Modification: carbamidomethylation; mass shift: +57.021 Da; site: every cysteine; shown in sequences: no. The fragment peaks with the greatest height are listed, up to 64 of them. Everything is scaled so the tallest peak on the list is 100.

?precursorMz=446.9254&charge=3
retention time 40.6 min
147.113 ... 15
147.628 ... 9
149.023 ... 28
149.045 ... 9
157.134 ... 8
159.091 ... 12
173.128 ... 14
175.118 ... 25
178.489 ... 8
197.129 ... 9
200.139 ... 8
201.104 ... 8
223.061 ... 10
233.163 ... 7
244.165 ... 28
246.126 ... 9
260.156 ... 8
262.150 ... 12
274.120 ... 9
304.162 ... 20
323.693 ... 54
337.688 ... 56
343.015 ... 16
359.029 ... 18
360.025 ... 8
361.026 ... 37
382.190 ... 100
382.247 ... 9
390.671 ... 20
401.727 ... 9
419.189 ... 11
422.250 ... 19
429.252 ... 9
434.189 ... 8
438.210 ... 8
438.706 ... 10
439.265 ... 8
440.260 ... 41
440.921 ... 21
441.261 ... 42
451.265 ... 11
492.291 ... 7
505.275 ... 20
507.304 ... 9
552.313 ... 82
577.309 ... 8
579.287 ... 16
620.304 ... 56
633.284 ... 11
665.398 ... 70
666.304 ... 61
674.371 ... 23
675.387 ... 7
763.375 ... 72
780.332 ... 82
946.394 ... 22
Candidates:
1) RPVSPHLTIYR, almost certain, 99%
Modifications: none
Mass error: -1.8 ppm
Backbone bonds with an ion: 6 of 10
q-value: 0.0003
Observed mass: 1337.754 Da
Residues the ladder does not order: R1-S4, I9-Y10
Peak assignments:
y4	552.313
y5	665.398
b6^2	337.688
b4	440.260
y1	175.118
b6	674.371
precursor-H2O^3	440.921
b4-H2O	422.250
y3	451.265
y6^2	401.727
b5-H2O^2	260.156
b9-H2O^2	492.291

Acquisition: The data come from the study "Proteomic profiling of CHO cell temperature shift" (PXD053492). The sample under study is from Cricetulus griseus. Recorded for this sample: strain: CHO-K1 (monoclonal antibody producing); material: cells; medium: SFM-II; treatment: temperature shift to 31 °C. Peptides were produced with trypsin as the protease. The mass spectrometer used was Orbitrap Eclipse, with HCD as the fragmentation method.